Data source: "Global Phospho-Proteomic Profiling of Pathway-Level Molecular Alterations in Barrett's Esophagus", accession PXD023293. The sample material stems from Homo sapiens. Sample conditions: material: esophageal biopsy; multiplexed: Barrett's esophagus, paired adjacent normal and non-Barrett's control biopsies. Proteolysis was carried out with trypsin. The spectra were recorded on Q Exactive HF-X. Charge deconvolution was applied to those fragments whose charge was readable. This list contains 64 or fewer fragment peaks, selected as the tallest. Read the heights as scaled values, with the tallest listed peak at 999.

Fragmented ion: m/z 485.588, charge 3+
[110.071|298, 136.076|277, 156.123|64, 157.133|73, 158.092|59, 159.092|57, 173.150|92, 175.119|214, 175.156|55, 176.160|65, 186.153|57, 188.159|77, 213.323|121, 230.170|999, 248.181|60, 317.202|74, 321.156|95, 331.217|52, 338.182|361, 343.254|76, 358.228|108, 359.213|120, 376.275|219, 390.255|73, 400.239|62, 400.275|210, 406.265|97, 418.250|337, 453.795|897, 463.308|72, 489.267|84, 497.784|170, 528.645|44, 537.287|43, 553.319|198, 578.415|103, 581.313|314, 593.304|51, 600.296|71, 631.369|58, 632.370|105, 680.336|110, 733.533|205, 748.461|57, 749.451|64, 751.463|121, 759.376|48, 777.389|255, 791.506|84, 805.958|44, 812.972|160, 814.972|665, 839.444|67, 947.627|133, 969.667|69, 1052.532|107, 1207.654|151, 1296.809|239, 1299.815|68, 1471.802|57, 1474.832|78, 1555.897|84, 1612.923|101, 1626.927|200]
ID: (+229.16)-STYPPSGPTYR - 99%
Modified residues: a TMT 6/10/11-plex tag on the N-terminus
Calculated monoisotopic mass: 1453.7404 Da
Backbone bonds with an ion: 8 of 10
Protein: Acid ceramidase (ASAH1, Q13510)
Observed mass: 1453.742 Da
Order not fixed by the main ion series: G7-T9
Identified fragments: 175.119 -> y1 +R | 338.182 -> y2 +Y | 593.304 -> y5 +GPT | 680.336 -> y6 +S | 777.389 -> y7 +P | 317.202 -> b1 +(+229.16)-S | 418.250 -> b2 +T | 581.313 -> b3 +Y | 158.092 -> y1-NH3 | 321.156 -> y2-NH3 | 759.376 -> y7-H2O | 400.239 -> b2-H2O | 390.255 -> a2 | 553.319 -> a3 | 136.076 -> Imm-Y | 230.170 -> whole tag